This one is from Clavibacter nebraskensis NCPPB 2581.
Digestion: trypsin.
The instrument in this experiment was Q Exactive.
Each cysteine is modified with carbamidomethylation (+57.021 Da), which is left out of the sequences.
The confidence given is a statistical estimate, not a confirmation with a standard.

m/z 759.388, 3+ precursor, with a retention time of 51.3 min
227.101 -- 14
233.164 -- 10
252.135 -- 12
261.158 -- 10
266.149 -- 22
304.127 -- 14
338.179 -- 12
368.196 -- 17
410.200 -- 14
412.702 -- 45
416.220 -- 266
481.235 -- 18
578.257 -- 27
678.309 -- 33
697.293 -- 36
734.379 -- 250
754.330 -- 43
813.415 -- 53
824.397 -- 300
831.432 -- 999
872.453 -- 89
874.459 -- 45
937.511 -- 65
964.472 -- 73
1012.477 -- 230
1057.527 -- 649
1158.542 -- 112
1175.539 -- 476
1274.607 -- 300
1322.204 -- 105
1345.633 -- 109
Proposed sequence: LFEATAGTVIDTPEPPAIDRY
ID confidence: fairly confident
Other candidates: none
Calculated monoisotopic mass: 2275.1372 Da; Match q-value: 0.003; Source protein: Glutamate ABC transporter,substrate-binding protein (gluB, A0AAI9EJK9); Residues: 287-307; Order not fixed by the main ion series: L1-F2, E3-T12, P13-E14, P16-D19, R20-Y21
Marked peaks: 338.179 -> y2, 734.379 -> y6, 831.432 -> y7, 416.220 -> y7++, 1057.527 -> y9, 261.158 -> b2, 813.415 -> y7-H2O, 872.453 -> b9-H2O, 233.164 -> a2, 227.101 -> int PE, 266.149 -> int PPA
Probable co-eluting peptide: FSSLVDDLGAVYSTPQETGHR (3+), giving 824.397 -> y7, 1012.477 -> y9, 1175.539 -> y10, 1274.607 -> y11